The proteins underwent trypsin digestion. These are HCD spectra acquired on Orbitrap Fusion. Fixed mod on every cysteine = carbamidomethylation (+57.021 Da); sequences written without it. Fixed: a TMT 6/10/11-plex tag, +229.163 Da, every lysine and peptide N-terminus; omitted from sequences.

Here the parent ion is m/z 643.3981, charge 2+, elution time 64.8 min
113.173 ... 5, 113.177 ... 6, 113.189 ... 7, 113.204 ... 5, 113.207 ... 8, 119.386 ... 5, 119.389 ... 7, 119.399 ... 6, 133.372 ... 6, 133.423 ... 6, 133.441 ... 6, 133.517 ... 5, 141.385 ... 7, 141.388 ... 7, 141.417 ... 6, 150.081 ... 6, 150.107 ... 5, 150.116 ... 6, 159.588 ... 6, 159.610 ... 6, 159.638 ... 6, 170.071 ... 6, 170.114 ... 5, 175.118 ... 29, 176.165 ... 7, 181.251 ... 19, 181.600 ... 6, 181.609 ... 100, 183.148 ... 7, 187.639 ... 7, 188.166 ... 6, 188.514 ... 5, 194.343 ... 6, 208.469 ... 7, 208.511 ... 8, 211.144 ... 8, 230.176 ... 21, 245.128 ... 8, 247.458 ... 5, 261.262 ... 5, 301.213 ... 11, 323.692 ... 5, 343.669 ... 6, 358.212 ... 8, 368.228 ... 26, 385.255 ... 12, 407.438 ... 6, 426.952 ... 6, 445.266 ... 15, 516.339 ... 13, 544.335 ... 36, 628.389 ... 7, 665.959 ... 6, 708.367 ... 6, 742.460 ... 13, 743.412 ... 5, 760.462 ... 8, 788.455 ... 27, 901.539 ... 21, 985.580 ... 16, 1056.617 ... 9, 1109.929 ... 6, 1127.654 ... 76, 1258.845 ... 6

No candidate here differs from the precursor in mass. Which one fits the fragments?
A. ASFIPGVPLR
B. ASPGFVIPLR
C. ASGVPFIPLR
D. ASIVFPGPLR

C fits best.

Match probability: 99%
Fragment annotation: 175.118 y1, 301.213 b1, 358.212 int. PFI, 368.228 y3-17, 385.255 y3, 445.266 b3, 516.339 a4, 544.335 b4, 628.389 y5-17, 742.460 y6, 760.462 a6, 788.455 b6, 901.539 b7, 985.580 y9